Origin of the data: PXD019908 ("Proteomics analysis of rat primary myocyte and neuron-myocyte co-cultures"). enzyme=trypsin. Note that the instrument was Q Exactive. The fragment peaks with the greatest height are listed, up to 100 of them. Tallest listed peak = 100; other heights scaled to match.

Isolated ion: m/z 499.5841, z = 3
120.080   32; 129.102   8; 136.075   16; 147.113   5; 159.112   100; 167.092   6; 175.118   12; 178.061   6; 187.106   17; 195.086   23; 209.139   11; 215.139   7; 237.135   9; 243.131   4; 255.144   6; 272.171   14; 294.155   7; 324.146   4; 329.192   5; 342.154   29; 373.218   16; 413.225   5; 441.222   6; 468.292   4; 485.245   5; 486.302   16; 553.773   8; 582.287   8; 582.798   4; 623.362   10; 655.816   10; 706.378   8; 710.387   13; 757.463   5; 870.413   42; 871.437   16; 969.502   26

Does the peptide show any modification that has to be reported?
Yes, namely carbamidomethylation on C7.

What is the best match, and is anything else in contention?
SVFGHVC(cam)SHLTPR
ID confidence: secure

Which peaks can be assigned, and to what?
120.08 immonium F, 159.11 a2, 167.09 GH-CO internal, 175.12 y1, 187.11 b2, 195.09 GH internal, 209.14 HV-CO internal, 215.14 LT internal, 237.14 HV internal, 255.14 y2-NH3, 272.17 y2, 294.16 GHV internal, 342.15 FGH internal, 373.22 y3, 441.22 VFGH internal, 468.29 y4-H2O, 485.25 y8++, 486.30 y4, 553.77 y9++, 582.29 y10++, 623.36 y5, 655.82 y11++, 710.39 y6, 870.41 y7, 969.50 y8

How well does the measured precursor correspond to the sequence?
The deviation from the calculated m/z of 499.5857 is -3.3 ppm.